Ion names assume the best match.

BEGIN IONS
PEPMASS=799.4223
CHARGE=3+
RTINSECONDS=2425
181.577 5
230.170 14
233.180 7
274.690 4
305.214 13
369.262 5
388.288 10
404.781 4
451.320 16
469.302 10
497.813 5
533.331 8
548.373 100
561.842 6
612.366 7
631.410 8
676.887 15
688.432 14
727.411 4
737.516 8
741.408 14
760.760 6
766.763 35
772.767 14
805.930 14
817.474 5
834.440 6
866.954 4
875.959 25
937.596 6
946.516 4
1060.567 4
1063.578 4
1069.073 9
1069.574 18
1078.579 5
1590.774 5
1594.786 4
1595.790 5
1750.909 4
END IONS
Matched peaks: 451.320 y1 +K(+304.21); 548.373 y2 +P; 274.690 y2^2; 737.516 b1 +(+304.21)-K(+304.21); 369.262 b1^2; 404.781 b2^2 +A; 937.596 b3 +E; 469.302 b3^2; 497.813 b4^2 +G; 533.331 b5^2 +A; 561.842 b6^2 +G; 612.366 b7^2 +T; 676.887 b8^2 +E; 741.408 b9^2 +E; 805.930 b10^2 +E; 834.440 b11^2 +G; 631.410 y3-H3PO4; 688.432 y4-H3PO4; 817.474 y5-H3PO4; 946.516 y6-H3PO4; 1750.909 b12-H3PO4; 875.959 b12-H3PO4^2; 766.763 prec-H3PO4^3; 305.214 cleaved tag
Rank 1: (+304.21)-K(+304.21)AEGAGTEEEGT(+79.97)PK(+304.21)
How sure: 99%
Could also be: n/a
Modifications: a TMTpro tag on the N-terminus, a TMTpro tag on K1, phosphorylation on T12 and a TMTpro tag on K14
Calculated monoisotopic mass: 2395.2454 Da
Mass error: -0.1 ppm
Bonds covered: 13 of 13
Protein match: Brain acid soluble protein 1 (Basp1, Q91XV3)
Location: 25-38
Taxon: Mus musculus
Observed mass: 2395.245 Da

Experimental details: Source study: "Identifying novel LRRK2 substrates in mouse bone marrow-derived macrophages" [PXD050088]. organism=Mus musculus. Conditions of this sample: material: bone marrow-derived macrophages. Protease used: trypsin. Run on Orbitrap Eclipse, fragmented with HCD.